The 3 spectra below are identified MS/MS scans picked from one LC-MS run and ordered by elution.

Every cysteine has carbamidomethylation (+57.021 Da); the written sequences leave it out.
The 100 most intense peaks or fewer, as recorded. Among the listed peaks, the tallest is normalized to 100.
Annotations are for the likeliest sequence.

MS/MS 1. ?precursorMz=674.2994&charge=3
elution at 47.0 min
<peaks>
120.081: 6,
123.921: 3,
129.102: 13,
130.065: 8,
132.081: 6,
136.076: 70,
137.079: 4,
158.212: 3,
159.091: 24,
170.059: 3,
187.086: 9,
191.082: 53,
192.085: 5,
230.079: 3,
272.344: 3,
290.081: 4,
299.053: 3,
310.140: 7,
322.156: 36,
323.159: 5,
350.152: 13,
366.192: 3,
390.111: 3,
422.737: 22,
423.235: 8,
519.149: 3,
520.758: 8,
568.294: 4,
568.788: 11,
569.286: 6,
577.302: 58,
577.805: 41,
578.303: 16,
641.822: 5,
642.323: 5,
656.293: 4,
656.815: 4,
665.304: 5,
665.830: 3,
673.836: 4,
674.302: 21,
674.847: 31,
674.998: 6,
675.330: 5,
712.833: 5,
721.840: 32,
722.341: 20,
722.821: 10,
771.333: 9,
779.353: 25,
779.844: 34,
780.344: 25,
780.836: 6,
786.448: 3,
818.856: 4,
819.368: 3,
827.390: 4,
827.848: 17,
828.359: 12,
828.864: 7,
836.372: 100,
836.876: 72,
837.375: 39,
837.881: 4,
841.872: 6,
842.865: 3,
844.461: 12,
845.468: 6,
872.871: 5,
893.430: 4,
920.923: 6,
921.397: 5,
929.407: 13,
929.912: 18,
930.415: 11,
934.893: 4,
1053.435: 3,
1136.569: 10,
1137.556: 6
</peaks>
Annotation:
844.461 y7
422.737 y7++
577.302 y10++
641.822 y11++
721.840 y12++
779.353 y13++
836.372 y14++
929.407 y15++
350.152 b2
1136.569 y10-NH3
568.294 y10-H2O++
568.788 y10-NH3++
712.833 y12-H2O++
322.156 a2
674.302 p+++
230.079 internal ND
290.081 internal CE
310.140 internal PPD
390.111 internal NDC
519.149 internal NDCE
136.076 Imm-Y
159.091 Imm-W
137.079 Imm-Y M+1
323.159 a2 M+1
423.235 y7++ M+1
569.286 y10-NH3++ M+1
577.805 y10++ M+1
578.303 y10++ M+2
642.323 y11++ M+1
722.341 y12++ M+1
836.876 y14++ M+1
837.375 y14++ M+2
837.881 y14++ M+3
845.468 y7 M+1
929.912 y15++ M+1
930.415 y15++ M+2
What it could be:
- YWNDCEPPDSRRPSEI (highly likely, 90%)
PTMs: only the fixed ones; Calculated mass: 2019.8745 Da; Precursor mass error: +0.9 ppm; Cleavages seen: 7 of 15; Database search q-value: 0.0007

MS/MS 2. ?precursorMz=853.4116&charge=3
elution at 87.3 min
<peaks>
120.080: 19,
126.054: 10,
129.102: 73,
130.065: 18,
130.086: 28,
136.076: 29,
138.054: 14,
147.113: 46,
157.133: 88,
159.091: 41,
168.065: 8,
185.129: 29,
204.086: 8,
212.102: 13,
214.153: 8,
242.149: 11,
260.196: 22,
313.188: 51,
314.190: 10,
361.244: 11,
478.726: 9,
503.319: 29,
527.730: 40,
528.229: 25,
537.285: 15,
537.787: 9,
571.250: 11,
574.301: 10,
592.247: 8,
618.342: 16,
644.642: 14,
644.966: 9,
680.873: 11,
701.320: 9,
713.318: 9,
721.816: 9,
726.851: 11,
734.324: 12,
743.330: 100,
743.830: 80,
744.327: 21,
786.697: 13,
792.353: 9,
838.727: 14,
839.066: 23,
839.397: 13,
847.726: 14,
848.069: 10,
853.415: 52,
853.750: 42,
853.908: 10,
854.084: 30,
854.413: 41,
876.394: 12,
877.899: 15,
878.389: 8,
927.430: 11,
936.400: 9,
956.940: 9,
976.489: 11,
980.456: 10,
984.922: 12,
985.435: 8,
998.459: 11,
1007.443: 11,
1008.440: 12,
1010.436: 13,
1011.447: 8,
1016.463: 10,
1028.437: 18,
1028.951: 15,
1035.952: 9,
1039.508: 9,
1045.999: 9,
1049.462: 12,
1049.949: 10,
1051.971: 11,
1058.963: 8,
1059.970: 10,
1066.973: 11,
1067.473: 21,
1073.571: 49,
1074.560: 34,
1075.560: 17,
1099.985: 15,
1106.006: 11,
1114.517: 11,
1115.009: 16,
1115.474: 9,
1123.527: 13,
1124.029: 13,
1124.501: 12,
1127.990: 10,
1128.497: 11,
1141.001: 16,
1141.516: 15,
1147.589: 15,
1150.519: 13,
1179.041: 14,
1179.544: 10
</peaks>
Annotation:
147.113 y1
260.196 y2
361.244 y3
503.319 y5
618.342 y6
1073.571 y10
537.285 y10++
877.899 y16++
1016.463 y18++
1066.973 y19++
1123.527 y20++
185.129 b2
313.188 b3
743.330 b13++
1028.437 b18++
129.102 y1-H2O
130.086 y1-NH3
1007.443 y18-H2O++
1114.517 y20-H2O++
1115.009 y20-NH3++
1179.041 y21-NH3++
734.324 b13-H2O++
1141.001 b21-H2O++
157.133 a2
847.726 p-NH3+++
212.102 internal NP
214.153 internal IQ-CO
242.149 internal IQ
571.250 internal PNMID
136.076 Imm-Y
314.190 b3 M+1
537.787 y10++ M+1
743.830 b13++ M+1
744.327 b13++ M+2
1067.473 y19++ M+1
1124.029 y20++ M+1
1179.544 y21-NH3++ M+1
What it could be:
- AIQLTYNPDESSKPNMIDAATLK plus a calcium ion in place of two protons (+37.947 Da), site not determined (highly likely, 90%)

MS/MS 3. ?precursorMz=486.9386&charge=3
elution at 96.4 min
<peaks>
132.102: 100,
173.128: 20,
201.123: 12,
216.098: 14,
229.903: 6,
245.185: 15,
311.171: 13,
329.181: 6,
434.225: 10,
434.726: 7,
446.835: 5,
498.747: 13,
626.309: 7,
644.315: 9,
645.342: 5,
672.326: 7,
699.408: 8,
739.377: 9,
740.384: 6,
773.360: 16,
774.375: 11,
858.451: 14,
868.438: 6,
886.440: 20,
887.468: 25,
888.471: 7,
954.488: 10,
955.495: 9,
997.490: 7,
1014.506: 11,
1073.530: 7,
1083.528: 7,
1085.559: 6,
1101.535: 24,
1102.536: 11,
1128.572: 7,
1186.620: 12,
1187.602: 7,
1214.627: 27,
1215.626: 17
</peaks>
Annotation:
132.102 y1
245.185 y2
201.123 b2
329.181 b3
699.408 b6
887.468 b8
1085.559 b10
1214.627 b11
311.171 b3-H2O
173.128 a2
1186.620 a11
216.098 internal SQ
888.471 b8 M+1
1215.626 b11 M+1
What it could be:
- ISQLTRMGPTELL (almost certain, 99%)
PTMs: none; Calculated mass: 1457.7912 Da; Precursor mass error: +1.9 ppm; Cleavages seen: 7 of 12; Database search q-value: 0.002

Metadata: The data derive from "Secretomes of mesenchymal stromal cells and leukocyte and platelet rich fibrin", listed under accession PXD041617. The sample was prepared from Homo sapiens. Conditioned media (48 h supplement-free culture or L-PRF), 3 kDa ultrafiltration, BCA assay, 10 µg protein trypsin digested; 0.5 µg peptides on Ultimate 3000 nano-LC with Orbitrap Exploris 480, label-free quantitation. The sample: material: L-PRF conditioned medium; extract: conditioned medium, 3 kDa ultrafiltration. Enzyme used for proteolysis: trypsin. The peptide ions were fragmented by HCD.